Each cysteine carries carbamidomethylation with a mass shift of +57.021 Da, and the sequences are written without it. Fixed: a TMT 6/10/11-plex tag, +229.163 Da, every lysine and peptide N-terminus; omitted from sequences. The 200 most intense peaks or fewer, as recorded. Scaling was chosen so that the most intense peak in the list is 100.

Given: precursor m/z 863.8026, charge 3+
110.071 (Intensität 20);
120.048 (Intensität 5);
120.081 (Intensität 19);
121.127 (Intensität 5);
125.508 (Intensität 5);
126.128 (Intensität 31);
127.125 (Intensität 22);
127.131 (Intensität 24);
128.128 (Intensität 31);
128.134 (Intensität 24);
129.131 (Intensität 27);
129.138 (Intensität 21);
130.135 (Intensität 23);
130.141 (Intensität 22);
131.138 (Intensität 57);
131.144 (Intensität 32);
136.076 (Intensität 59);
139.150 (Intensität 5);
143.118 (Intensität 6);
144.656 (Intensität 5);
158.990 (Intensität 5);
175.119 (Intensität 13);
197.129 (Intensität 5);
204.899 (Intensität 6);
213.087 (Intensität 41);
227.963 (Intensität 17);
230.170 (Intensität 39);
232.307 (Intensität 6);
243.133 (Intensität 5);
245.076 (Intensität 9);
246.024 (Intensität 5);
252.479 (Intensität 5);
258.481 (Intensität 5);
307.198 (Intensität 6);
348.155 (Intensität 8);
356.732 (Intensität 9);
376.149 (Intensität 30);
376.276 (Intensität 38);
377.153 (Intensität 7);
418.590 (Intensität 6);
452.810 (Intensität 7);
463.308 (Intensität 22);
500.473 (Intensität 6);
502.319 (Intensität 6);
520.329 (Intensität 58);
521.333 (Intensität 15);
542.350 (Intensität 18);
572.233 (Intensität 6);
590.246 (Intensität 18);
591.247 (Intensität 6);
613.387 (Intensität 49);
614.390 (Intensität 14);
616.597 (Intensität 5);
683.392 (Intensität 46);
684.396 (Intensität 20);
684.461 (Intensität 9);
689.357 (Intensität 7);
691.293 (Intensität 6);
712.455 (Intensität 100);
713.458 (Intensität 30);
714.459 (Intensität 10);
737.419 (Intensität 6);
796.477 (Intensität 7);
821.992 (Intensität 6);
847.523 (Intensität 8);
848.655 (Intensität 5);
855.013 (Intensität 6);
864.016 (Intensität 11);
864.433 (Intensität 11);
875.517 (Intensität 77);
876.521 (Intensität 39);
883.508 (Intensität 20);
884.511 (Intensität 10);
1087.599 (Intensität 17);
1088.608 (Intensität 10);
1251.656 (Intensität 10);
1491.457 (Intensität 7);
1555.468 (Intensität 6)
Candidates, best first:
1. ALQAVYPDYVDELSLYGSK	0.99
Modified residues: only the fixed ones; Intensity explained: 81%; Organism: Drosophila melanogaster; Order taken from the database: A1-Q3, P7-D8, Y9-L13
Peak annotations:
m/z 376.276: y1
m/z 463.308: y2
m/z 520.329: y3
m/z 683.392: y4
m/z 796.477: y5
m/z 883.508: y6
m/z 542.350: b3
m/z 613.387: b4
m/z 712.455: b5
m/z 875.517: b6
m/z 1087.599: b8
m/z 502.319: y3-18
m/z 684.461: a5
m/z 847.523: a6
m/z 213.087: int PD
m/z 243.133: int EL
m/z 245.076: int DE
m/z 376.149: int YPD
m/z 590.246: int PDYVD
m/z 136.076: immonium Y
m/z 230.170: whole tag
m/z 126.128: reporter ion
m/z 127.125: reporter ion
m/z 127.131: reporter ion
m/z 128.128: reporter ion
m/z 128.134: reporter ion
m/z 129.131: reporter ion
m/z 129.138: reporter ion
m/z 130.135: reporter ion
m/z 130.141: reporter ion
m/z 131.138: reporter ion
m/z 131.144: reporter ion
m/z 377.153: int YPD 13C
m/z 521.333: y3 13C
m/z 591.247: int PDYVD 13C
m/z 614.390: b4 13C
m/z 684.396: y4 13C
m/z 713.458: b5 13C
m/z 714.459: b5 13C2
m/z 876.521: b6 13C
m/z 884.511: y6 13C
m/z 1088.608: b8 13C

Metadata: In terms of species, the sample is from Drosophila melanogaster. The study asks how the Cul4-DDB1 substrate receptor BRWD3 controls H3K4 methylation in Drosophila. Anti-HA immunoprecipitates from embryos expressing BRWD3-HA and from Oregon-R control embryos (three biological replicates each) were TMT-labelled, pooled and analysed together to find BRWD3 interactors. Experimental condition: material: embryos; time: 18-24 h after egg laying; extract: anti-HA immunoprecipitation; mixed conditions: BRWD3-HA IP and Oregon-R control IP, 3 replicates each. Proteins were proteolysed with trypsin. Fragmentation was carried out by HCD, with Orbitrap Fusion as the instrument.